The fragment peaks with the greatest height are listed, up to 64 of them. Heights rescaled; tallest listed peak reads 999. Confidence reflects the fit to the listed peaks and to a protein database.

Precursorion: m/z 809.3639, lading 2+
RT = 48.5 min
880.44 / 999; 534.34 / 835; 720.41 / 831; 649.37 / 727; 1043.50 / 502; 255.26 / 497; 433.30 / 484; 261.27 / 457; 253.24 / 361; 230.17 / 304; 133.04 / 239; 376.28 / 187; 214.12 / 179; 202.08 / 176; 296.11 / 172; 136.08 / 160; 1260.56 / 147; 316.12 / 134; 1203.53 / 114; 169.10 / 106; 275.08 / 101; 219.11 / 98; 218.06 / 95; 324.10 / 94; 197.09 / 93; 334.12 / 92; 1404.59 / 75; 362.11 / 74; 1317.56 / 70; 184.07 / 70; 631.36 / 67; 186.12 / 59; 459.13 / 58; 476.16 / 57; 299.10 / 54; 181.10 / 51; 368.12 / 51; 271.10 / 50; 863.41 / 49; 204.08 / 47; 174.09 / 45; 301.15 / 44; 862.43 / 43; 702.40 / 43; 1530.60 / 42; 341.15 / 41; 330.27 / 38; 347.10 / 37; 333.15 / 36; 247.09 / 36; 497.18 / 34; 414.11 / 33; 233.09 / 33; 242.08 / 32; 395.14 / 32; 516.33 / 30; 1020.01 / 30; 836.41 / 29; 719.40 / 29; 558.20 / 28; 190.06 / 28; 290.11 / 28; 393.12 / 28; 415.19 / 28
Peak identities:
mz,ion
376.28,y1 +K[+229.1629]
433.30,y2 +G
534.34,y3 +T
649.37,y4 +D
720.41,y5 +A
880.44,y6 +C[+57.0215]
1043.50,y7 +Y
1203.53,y8 +C[+57.0215]
1260.56,y9 +G
1317.56,y10 +G
214.12,b2 +VN
301.15,b3 +S
415.19,b5 +GG
516.33,y3-H2O
631.36,y4-H2O
702.40,y5-H2O
862.43,y6-H2O
863.41,y6-NH3
197.09,b2-NH3
341.15,b4-NH3
558.20,b6-NH3
186.12,a2
174.09,NS-CO internal
184.07,NS-H2O internal
190.06,GC[+57.0215]-CO internal
202.08,NS internal
218.06,GC[+57.0215] internal
275.08,GGC[+57.0215] internal
296.11,C[+57.0215]Y-CO internal
316.12,NSGG internal
324.10,C[+57.0215]Y internal
347.10,C[+57.0215]AD internal
362.11,SGGC[+57.0215] internal
395.14,YC[+57.0215]A internal
133.04,immonium C(cam)
136.08,immonium Y
230.17,whole tag
Rank 1: VNSGGC[+57.0215]YC[+57.0215]ADTGK[+229.1629]
Match confidence: near certain, 99%
Could also be: none in contention
Mods: carbamidomethylation on C6, carbamidomethylation on C8 and a TMT 6/10/11-plex tag on K13 | Calculated mass: 1616.7126 Da | Error: +0.4 ppm | Explained intensity: 75% | Protein match: C1q domain-containing protein (MGAL_10B068460, A0A8B6BRR3) | Position in protein: 129-141 | Neutral mass: 1616.713 Da

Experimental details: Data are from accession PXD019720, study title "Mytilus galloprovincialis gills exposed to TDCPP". Sample organism: Mytilus galloprovincialis. Experimental condition: run type: fraction series; material: gills; mixed conditions: control, solvent control (acetone) and TDCPP 10 µg/L at 7 and 28 days; extract: high pH reversed-phase peptide fraction; fraction: fraction 1. For digestion, trypsin was used. Which instrument? LTQ Orbitrap Elite.